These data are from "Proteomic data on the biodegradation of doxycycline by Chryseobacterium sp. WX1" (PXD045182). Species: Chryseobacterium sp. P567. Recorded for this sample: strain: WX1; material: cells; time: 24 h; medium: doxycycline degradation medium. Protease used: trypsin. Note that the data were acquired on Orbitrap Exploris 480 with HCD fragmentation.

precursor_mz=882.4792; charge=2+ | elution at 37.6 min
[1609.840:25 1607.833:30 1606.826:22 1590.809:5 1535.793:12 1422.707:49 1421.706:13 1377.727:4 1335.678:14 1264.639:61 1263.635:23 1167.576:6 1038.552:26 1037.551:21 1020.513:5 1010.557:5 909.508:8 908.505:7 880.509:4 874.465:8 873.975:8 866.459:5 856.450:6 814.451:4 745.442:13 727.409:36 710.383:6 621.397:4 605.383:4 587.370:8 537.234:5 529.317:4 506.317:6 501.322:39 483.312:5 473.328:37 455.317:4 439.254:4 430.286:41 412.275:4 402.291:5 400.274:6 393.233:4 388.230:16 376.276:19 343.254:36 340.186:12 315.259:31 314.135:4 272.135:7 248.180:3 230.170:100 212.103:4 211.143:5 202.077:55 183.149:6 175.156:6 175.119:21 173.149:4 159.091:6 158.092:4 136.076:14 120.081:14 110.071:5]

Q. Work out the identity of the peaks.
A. 175.119 y1; 388.230 y3; 727.409 y6; 856.450 y7; 1263.635 y10; 1421.706 y12; 343.254 b1; 430.286 b2; 501.322 b3; 745.442 b5; 908.505 b6; 1037.551 b7; 158.092 y1-17; 272.135 y2-17; 710.383 y6-17; 412.275 b2-18; 483.312 b3-18; 315.259 a1; 402.291 a2; 473.328 a3; 880.509 a6; 183.149 int(PL-28); 211.143 int(PL); 340.186 int(EPL); 439.254 int(PLEV); 537.234 int(PFYE); 120.081 Imm-F; 136.076 Imm-Y; 230.170 cleaved tag; 909.508 b6 13C; 1038.552 b7 13C

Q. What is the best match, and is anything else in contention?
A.
#1 [TMT6plex]-ISAPFYEPLEVNR [99%]